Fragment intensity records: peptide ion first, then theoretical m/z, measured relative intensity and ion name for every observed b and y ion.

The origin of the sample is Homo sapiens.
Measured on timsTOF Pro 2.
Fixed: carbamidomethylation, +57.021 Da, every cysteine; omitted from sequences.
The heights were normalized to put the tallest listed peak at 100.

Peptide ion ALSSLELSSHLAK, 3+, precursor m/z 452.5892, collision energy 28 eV
331.23 79.7 y3
378.22 85.5 y7++
468.29 100.0 y4
586.32 86.2 y11++
642.36 45.7 y6
755.44 54.3 y7
884.48 58.0 y8
997.57 43.5 y9

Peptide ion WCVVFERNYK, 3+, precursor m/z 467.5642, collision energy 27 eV
310.18 13.9 y2
355.19 25.8 y5++
424.22 11.1 y3
428.72 34.6 y6++
478.25 30.7 y7++
527.79 51.3 y8++
580.32 30.2 y4
607.80 100.0 y9++
692.32 24.9 b5
709.36 62.6 y5
856.43 76.7 y6
955.50 40.5 y7
1054.57 17.7 y8

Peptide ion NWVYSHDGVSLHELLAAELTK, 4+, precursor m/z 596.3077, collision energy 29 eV
301.13 86.1 b2
400.20 66.0 b3
561.32 40.3 y5
562.82 52.8 y10++
563.26 93.1 b4
632.36 85.4 y6
662.88 55.6 y12++
740.92 14.6 y14++
745.45 52.1 y7
798.44 100.0 y15++
819.39 82.6 b14++
858.53 92.4 y8
866.97 56.2 y16++
987.57 6.2 y9
1011.49 98.6 b18++
1124.63 36.1 y10